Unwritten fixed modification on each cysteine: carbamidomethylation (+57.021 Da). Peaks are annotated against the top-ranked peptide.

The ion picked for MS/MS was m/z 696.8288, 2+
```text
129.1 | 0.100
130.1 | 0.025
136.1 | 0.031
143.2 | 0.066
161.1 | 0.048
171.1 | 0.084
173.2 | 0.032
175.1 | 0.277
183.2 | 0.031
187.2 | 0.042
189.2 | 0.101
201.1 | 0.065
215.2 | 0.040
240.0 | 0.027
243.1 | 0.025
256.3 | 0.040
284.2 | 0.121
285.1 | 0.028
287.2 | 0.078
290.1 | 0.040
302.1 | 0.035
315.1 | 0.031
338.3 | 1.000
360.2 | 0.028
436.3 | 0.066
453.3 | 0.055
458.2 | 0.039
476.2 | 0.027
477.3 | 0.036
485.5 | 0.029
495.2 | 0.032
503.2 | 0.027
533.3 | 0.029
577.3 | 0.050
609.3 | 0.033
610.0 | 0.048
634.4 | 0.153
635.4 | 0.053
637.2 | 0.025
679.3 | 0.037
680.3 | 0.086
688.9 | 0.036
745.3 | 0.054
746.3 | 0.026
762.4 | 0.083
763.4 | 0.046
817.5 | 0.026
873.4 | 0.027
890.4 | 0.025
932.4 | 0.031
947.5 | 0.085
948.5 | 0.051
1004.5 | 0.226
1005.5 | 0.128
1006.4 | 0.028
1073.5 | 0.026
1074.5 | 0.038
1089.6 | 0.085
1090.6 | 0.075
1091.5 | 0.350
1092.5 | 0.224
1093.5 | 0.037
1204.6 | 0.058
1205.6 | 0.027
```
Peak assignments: 175.1 -> y1+ | 290.1 -> y2+ | 476.2 -> y3+ | 577.3 -> y4+ | 634.4 -> y5+ | 762.4 -> y6+ | 890.4 -> y7+ | 947.5 -> y8+ | 1004.5 -> y9+ | 1091.5 -> y10+ | 1204.6 -> y11+ | 189.2 -> b2+ | 302.1 -> b3+ | 458.2 -> y3-H2O+ | 745.3 -> y6-NH3+ | 873.4 -> y7-NH3+ | 1073.5 -> y10-H2O+ | 1074.5 -> y10-NH3+ | 171.1 -> b2-H2O+ | 284.2 -> b3-H2O+ | 161.1 -> a2+ | 635.4 -> y5+ iso1 | 746.3 -> y6-NH3+ iso1 | 763.4 -> y6+ iso1 | 948.5 -> y8+ iso1 | 1005.5 -> y9+ iso1 | 1092.5 -> y10+ iso1 | 1205.6 -> y11+ iso1
Proposed peptides: {"STLSGGQQGTWDR": "99%"}
Chemical formula: C57H89N19O22 | Precursor error: +0.1 ppm | Bonds covered: 11 of 12 | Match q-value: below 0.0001 | Protein: tRNA (guanine-N(7)-)-methyltransferase (trmB, I7G1F8) | Residues: 44-56 | Organism: Mycolicibacterium smegmatis | Observed mass: 1391.643 Da

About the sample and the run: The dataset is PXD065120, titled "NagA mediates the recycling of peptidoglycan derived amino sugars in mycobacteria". Species of origin: Mycolicibacterium smegmatis. Sample conditions: material: whole cells; medium: Middlebrook 7H9; time: mid-exponential phase (OD600 0.8); genotype: wild type. The protease used was trypsin. MS used: Orbitrap Fusion. Fragment masses are of low resolution, good to about 0.5 m/z.